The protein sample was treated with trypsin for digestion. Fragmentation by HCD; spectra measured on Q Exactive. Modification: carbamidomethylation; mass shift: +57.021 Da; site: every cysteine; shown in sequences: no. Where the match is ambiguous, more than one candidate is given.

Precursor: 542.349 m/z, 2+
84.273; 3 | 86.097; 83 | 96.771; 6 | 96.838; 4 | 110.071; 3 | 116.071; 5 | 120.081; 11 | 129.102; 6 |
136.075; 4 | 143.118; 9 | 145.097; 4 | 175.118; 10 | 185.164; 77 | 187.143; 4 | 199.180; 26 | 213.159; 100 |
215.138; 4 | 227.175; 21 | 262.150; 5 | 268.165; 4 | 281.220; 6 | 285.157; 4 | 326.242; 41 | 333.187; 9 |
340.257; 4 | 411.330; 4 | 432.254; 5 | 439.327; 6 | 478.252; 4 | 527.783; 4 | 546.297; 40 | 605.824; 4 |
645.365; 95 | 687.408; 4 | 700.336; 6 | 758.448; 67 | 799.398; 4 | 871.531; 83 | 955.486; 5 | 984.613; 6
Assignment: VLLIVNVASR (99%)
Modifications: none; Chemical formula: C49H90N14O13; Theoretical neutral mass: 1082.6812 Da; Explained intensity: 87%; Bonds covered: 9 of 9; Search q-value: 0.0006; Neutral mass: 1082.683 Da; Residues the ladder does not order: none
Labelled peaks:
175.118  y1
262.150  y2
333.187  y3
432.254  y4
546.297  y5
645.365  y6
758.448  y7
871.531  y8
984.613  y9
213.159  b2
326.242  b3
439.327  b4
185.164  a2
411.330  a4
199.180  int. LL-CO
227.175  int. LL
285.157  int. NVA
340.257  int. LLI
86.097  immonium L/I